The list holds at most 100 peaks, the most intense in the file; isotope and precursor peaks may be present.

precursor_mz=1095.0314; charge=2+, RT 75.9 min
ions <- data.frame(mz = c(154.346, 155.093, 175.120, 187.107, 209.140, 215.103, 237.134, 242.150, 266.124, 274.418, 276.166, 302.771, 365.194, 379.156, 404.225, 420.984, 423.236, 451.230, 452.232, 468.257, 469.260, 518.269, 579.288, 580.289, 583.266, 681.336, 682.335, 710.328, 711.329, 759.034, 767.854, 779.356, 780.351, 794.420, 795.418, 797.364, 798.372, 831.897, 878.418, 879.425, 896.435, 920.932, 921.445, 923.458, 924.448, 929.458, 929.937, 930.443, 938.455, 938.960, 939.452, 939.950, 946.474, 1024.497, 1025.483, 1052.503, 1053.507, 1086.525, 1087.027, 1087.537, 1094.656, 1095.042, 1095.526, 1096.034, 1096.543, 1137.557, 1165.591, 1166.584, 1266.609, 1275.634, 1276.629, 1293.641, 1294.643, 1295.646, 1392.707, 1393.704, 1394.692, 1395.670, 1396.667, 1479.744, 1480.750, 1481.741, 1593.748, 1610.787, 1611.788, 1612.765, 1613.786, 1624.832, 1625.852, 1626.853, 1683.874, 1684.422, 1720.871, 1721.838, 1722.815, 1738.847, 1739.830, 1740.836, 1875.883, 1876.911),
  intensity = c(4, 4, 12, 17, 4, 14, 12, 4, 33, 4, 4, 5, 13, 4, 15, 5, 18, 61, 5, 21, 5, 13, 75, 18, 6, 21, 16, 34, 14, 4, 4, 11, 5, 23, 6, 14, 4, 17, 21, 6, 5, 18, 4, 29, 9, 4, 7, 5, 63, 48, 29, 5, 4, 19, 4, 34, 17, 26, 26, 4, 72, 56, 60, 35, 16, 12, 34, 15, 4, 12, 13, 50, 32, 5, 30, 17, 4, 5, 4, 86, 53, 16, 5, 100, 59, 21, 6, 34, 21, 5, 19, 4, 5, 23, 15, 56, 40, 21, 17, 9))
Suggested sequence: DVVHQMSVQLEELYNGATR
Confidence: near certain
Matched intensity: 73%
Backbone bonds with an ion: 16 of 18
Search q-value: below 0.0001
Organism: Drosophila melanogaster
Residues the ladder does not order: D1-V2, G16-A17
Identified fragments: 175.120 -> y1 | 276.166 -> y2 | 404.225 -> y4 | 518.269 -> y5 | 681.336 -> y6 | 794.420 -> y7 | 923.458 -> y8 | 1052.503 -> y9 | 1165.591 -> y10 | 1293.641 -> y11 | 1392.707 -> y12 | 1479.744 -> y13 | 1610.787 -> y14 | 1738.847 -> y15 | 1875.883 -> y16 | 938.455 -> y16^2 | 215.103 -> b2 | 451.230 -> b4 | 579.288 -> b5 | 710.328 -> b6 | 797.364 -> b7 | 896.435 -> b8 | 1024.497 -> b9 | 1137.557 -> b10 | 1266.609 -> b11 | 1395.670 -> b12 | 1275.634 -> y11-H2O | 1276.629 -> y11-NH3 | 1593.748 -> y14-NH3 | 1721.838 -> y15-NH3 | 929.458 -> y16-H2O^2 | 929.937 -> y16-NH3^2 | 779.356 -> b7-H2O | 878.418 -> b8-H2O | 187.107 -> a2 | 423.236 -> a4 | 682.335 -> a6 | 1086.525 -> p-NH3^2 | 1095.042 -> p^2 | 209.140 -> int(VH-CO) | 237.134 -> int(VH) | 242.150 -> int(QL) | 266.124 -> int(HQ) | 365.194 -> int(VHQ) | 452.232 -> b4 M+1 | 580.289 -> b5 M+1 | 711.329 -> b6 M+1 | 795.418 -> y7 M+1 | 798.372 -> b7 M+1 | 879.425 -> b8-H2O M+1 | 930.443 -> y16-NH3^2 M+1 | 938.960 -> y16^2 M+1 | 1053.507 -> y9 M+1 | 1087.027 -> p-NH3^2 M+1 | 1087.537 -> p-NH3^2 M+2 | 1166.584 -> y10 M+1 | 1294.643 -> y11 M+1 | 1295.646 -> y11 M+2 | 1393.704 -> y12 M+1 | 1396.667 -> b12 M+1 | 1480.750 -> y13 M+1 | 1481.741 -> y13 M+2 | 1611.788 -> y14 M+1

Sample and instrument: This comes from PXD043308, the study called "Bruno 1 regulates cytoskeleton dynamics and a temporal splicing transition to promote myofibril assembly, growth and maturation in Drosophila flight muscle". Material from Drosophila melanogaster was analysed. Recorded for this sample: material: flight muscle. Protein cleavage by trypsin. Mass spectrometer Q Exactive HF, fragmentation HCD.